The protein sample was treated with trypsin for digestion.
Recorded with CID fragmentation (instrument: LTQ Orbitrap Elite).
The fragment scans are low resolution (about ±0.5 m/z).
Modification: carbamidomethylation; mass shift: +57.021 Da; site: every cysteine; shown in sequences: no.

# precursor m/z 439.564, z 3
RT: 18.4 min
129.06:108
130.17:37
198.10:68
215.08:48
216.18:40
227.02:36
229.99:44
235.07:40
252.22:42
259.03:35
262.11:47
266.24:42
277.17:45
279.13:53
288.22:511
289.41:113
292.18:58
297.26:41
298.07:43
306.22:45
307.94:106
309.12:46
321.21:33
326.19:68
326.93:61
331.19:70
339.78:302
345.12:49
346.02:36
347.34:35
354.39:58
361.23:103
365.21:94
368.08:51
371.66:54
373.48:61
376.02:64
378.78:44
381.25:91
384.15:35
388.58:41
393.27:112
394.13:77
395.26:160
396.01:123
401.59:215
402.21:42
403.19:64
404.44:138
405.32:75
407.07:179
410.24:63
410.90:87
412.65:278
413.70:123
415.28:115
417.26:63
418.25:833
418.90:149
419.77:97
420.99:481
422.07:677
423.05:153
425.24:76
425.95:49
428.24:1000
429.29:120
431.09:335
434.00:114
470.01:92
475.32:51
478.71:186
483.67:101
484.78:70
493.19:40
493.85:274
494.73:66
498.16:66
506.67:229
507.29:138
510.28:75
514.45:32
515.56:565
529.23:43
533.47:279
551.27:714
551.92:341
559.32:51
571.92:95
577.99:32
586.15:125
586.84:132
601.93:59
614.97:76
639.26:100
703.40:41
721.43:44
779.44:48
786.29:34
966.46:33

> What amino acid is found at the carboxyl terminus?
That is lysine (K).

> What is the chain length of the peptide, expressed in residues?
11 residues.

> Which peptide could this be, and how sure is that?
{"SKDEPQRDTLK": "confident, 99%"}

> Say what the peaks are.
129.06 y_1-H2O+, 331.19 b_3+, 361.23 y_3+, 410.90 y_10+++, 478.71 b_8++, 493.85 y_8++, 551.27 y_9++, 586.15 b_10++

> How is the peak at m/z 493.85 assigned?
m/z 493.85 is y_8++: the last 8 residues (EPQRDTLK), charge 2+.

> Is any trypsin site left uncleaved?
2, located after K2 and R7.